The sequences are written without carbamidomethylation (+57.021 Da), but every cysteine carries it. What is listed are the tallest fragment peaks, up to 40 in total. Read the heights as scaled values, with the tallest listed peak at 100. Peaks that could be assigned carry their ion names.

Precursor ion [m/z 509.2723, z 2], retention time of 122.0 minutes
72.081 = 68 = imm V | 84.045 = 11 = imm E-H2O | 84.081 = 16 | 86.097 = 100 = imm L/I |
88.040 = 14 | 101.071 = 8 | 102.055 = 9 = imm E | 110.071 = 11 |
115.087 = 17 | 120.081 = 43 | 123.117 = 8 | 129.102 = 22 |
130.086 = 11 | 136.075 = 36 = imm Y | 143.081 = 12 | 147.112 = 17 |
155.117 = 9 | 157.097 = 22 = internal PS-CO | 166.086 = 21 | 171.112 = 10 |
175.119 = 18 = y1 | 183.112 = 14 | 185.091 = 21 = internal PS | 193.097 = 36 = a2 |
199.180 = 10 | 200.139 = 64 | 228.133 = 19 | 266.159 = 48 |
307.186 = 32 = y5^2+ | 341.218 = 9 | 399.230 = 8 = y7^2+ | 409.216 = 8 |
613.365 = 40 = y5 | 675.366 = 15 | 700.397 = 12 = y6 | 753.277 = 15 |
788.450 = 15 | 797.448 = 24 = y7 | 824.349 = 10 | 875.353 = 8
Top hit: GYPSPEVIR (confidence 0.99)
Modifications: none
Monoisotopic mass: 1016.5291 Da
Precursor error: +0.9 ppm
Source protein: Neurexin-1a (nrxn1a, A1XQX0)
Position in protein: 1401-1409
Taxon: Danio rerio
Order not shown by the fragments: G1-Y2, P5-I8

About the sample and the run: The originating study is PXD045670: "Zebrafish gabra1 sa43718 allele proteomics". Sample species: Danio rerio. Sample conditions: material: whole brain homogenate. Cleavage enzyme: trypsin. Spectra from Q Exactive.